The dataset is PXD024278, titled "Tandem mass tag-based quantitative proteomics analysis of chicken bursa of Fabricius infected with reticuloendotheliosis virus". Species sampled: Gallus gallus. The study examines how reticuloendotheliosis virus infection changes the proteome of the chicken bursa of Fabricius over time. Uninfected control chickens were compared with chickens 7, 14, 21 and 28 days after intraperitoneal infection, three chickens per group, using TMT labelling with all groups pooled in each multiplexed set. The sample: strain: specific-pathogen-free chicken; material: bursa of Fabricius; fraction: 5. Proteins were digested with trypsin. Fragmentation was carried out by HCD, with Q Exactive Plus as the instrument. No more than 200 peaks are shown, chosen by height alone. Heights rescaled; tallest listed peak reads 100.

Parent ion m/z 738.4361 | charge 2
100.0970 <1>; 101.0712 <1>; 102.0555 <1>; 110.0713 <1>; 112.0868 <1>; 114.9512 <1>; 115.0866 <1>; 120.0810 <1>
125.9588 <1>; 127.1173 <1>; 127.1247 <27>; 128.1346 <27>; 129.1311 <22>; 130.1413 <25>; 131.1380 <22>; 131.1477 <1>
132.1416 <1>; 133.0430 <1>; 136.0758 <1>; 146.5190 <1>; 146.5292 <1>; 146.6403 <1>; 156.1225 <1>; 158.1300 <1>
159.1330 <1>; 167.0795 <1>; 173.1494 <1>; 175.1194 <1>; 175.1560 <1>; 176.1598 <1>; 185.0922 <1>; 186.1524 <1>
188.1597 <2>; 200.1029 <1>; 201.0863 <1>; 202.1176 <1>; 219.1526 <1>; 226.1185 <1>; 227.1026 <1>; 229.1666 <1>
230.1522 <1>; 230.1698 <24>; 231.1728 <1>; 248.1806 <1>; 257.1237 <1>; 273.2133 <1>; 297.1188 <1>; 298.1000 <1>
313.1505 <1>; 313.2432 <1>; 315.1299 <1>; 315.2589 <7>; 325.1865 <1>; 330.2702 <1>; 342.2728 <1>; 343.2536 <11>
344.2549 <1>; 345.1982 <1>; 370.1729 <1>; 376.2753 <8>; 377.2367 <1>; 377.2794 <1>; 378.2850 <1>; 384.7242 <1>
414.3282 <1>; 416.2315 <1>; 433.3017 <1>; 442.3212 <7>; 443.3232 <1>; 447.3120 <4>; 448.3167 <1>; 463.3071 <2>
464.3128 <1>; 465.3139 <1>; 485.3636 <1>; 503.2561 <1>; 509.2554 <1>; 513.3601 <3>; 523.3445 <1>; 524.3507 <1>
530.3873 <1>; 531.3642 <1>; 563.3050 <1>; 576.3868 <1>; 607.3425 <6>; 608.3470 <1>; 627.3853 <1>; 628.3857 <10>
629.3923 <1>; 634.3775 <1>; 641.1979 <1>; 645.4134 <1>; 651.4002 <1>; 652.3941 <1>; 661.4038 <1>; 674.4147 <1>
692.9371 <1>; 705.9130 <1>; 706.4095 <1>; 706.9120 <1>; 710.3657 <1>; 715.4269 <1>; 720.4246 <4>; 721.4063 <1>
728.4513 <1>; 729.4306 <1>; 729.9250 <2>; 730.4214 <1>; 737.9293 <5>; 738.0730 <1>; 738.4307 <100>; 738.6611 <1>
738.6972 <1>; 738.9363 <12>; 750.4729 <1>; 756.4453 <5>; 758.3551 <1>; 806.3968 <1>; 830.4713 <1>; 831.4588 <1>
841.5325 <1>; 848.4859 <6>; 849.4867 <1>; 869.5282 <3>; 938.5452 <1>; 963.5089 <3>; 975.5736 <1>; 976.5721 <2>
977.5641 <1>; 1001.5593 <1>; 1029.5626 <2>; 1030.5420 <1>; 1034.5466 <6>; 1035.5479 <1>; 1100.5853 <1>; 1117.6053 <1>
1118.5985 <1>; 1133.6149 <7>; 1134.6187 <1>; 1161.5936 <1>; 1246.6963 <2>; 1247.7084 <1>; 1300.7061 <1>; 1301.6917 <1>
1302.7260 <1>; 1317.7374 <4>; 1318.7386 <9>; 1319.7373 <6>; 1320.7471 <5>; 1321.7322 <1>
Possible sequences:
* (tmt)-IVADQLC(cam)AK(tmt): confident
Modifications: a TMT 6/10/11-plex tag on the N-terminus, carbamidomethylation on C7 and a TMT 6/10/11-plex tag on K9
Calculated mass: 1474.8583 Da
Bond coverage: 8 of 8
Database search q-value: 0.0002
Protein match: IST1 homolog (IST1, A0A8V0XXX2)
Residues: 119-127
Observed mass: 1474.858 Da
Order not shown by the fragments: none
Assigned peaks: 101.0712 [imm(Q)]; 127.1247 [reporter ion]; 128.1346 [reporter ion]; 129.1311 [reporter ion]; 130.1413 [reporter ion]; 131.1380 [reporter ion]; 131.1477 [reporter ion]; 132.1416 [reporter ion isotope]; 133.0430 [imm(C(cam))]; 230.1698 [whole tag]; 231.1728 [whole tag isotope]; 315.1299 [internal ADQ]; 315.2589 [a1]; 343.2536 [b1]; 344.2549 [b1 isotope]; 376.2753 [y1]; 377.2794 [y1 isotope]; 378.2850 [y1 2nd isotope]; 414.3282 [a2]; 416.2315 [y5-NH3++]; 442.3212 [b2]; 443.3232 [b2 isotope]; 447.3120 [y2]; 448.3167 [y2 isotope]; 485.3636 [a3]; 513.3601 [b3]; 607.3425 [y3]; 608.3470 [y3 isotope]; 628.3857 [b4]; 629.3923 [b4 isotope]; 720.4246 [y4]; 728.4513 [a5]; 729.4306 [p-H2O++]; 729.9250 [p-NH3++]; 730.4214 [p-NH3++ isotope]; 738.4307 [p++]; 738.9363 [p++ isotope]; 756.4453 [b5]; 831.4588 [y5-NH3]; 841.5325 [a6]; 848.4859 [y5]; 849.4867 [y5 isotope]; 869.5282 [b6]; 963.5089 [y6]; 1001.5593 [a7]; 1029.5626 [b7]; 1034.5466 [y7]; 1035.5479 [y7 isotope]; 1100.5853 [b8]; 1133.6149 [y8]; 1134.6187 [y8 isotope]